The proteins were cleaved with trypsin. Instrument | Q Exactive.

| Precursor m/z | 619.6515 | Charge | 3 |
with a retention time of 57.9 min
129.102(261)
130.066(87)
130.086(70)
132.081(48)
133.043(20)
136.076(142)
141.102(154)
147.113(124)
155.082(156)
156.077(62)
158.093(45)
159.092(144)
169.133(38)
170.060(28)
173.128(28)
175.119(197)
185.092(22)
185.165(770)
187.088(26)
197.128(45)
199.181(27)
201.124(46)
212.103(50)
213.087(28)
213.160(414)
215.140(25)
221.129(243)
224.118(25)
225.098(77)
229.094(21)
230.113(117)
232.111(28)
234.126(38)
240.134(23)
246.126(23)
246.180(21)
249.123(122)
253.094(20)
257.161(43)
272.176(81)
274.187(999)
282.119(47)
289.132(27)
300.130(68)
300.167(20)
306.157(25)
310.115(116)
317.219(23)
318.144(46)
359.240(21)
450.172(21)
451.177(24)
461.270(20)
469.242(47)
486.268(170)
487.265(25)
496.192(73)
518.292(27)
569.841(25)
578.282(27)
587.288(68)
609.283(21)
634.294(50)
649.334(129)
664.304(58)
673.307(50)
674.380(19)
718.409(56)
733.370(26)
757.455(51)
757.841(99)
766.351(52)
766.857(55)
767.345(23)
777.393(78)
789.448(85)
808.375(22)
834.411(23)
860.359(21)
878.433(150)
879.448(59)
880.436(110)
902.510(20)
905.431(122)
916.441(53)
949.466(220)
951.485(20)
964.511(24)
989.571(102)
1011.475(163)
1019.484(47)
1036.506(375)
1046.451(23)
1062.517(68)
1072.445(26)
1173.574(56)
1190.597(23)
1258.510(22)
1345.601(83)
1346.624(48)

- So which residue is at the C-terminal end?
  R, arginine.

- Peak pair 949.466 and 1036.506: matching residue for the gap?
  The separation is 87.040, consistent with serine (S) at residue mass 87.032.

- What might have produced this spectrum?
  #1 VIIWGN(+0.98)HSATQYPDVR: good, 95%

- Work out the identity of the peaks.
  136.076 imm. Y, 158.093 y1-NH3, 159.092 imm. W, 175.119 y1, 185.092 internal PD-CO, 185.165 a2, 212.103 internal TQ-H2O, 213.087 internal PD, 213.160 b2, 225.098 internal HS, 230.113 internal TQ, 253.094 internal N(+0.98)H, 257.161 y2-NH3, 274.187 y2, 310.115 internal GN(+0.98)H, 469.242 y4-NH3, 486.268 y4, 496.192 internal WGN(+0.98)H, 578.282 y10-H2O 2+, 587.288 y10 2+, 649.334 y5, 664.304 y12-H2O 2+, 673.307 y12 2+, 757.841 y13-NH3 2+, 766.351 y13 2+, 766.857 y13 2+ isotope, 777.393 y6, 878.433 y7, 879.448 y15 2+, 949.466 y8, 1019.484 y9-NH3, 1036.506 y9, 1062.517 b10-H2O, 1173.574 y10, 1190.597 b11-H2O, 1345.601 y12

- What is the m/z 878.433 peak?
  The ion at m/z 878.433 is y7, corresponding to the last 7 residues (TQYPDVR), charge 1+.

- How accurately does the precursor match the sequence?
  The error is +5.9 ppm relative to the theoretical m/z of 619.6478.

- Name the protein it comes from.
  Malate dehydrogenase (DPMN_087877, A0A9D4QVX1), residues 181 to 196 (other genes whose proteins hold it: 1).

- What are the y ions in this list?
  y1, y2, y4, y5, y6, y7, y8, y9, y10, y12, y13 and y15.